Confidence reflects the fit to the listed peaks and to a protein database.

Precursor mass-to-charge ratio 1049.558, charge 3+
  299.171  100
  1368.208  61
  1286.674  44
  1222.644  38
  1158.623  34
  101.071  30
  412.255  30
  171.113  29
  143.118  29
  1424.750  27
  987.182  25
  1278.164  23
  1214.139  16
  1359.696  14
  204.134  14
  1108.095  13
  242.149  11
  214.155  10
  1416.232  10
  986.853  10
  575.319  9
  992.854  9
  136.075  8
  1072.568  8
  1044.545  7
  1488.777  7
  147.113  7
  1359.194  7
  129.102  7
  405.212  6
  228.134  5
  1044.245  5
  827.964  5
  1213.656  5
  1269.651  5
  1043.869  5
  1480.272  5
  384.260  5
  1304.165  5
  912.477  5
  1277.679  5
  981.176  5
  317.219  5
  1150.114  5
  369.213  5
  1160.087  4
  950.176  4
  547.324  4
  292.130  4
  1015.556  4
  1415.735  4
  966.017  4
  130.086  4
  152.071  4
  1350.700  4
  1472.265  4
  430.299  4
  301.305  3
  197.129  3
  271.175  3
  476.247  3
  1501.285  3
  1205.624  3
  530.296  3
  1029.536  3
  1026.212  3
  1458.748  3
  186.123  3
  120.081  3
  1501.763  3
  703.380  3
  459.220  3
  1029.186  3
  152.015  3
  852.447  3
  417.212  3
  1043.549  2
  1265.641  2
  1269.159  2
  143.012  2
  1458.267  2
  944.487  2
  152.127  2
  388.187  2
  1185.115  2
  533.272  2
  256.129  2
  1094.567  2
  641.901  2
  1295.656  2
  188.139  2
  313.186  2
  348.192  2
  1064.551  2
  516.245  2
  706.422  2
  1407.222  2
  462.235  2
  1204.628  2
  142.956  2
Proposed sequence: AVQLYQQTANVFENEERLRQAVELLGK
Estimated probability: 0.99
PTMs: none; Molecular formula: C138H224N40O44; Monoisotopic mass: 3145.6520 Da; Intensity explained: 80%; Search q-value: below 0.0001; Protein: Gamma-soluble NSF attachment protein (Napg, Q9CWZ7); Position in protein: 133-159; Observed mass: 3145.652 Da; Order taken from the database: A1-V2, F12-E13, N14-E15, R17-E23
Assigned peaks: immonium Q (101.071), immonium F (120.081), y1-18 (129.102), y1-17 (130.086), immonium Y (136.075), a2 (143.118), y1 (147.113), b2 (171.113), y2-18 (186.123), y2 (204.134), int. QL-28 (214.155), int. VQ (228.134), int. QL (242.149), a3 (271.175), int. YQ (292.130), b3 (299.171), y3 (317.219), a4 (384.260), int. QLY (405.212), b4 (412.255), y4 (430.299), int. QLYQ (533.272), a5 (547.324), b5 (575.319), y11(2+) (641.901), b6 (703.380), y12(2+) (706.422), y14(2+) (827.964), y24(3+) (950.176), y16(2+) (966.017), y25(3+) (992.854), y17(2+) (1015.556), prec-18(3+) (1043.549), y18(2+) (1072.568), y19(2+) (1108.095), y20-17(2+) (1150.114), y20(2+) (1158.623), y21-17(2+) (1214.139), y21(2+) (1222.644), y22-18(2+) (1277.679), y22-17(2+) (1278.164), y22(2+) (1286.674), b23(2+) (1359.194), y23-17(2+) (1359.696), y23(2+) (1368.208), b24-17(2+) (1407.222), b24(2+) (1415.735), y24-17(2+) (1416.232), y24(2+) (1424.750), b25(2+) (1472.265), y25-17(2+) (1480.272), y25(2+) (1488.777)

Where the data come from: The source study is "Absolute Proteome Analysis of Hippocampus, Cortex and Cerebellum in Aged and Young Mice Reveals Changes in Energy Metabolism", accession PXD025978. organism=Mus musculus. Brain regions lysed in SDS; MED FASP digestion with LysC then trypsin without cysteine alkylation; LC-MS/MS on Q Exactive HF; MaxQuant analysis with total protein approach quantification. Conditions of this sample: strain: C57BL/10J; extract: SDS lysate, MED FASP LysC and trypsin digest. The digesting enzyme was trypsin. Data were collected with HCD fragmentation on Q Exactive HF.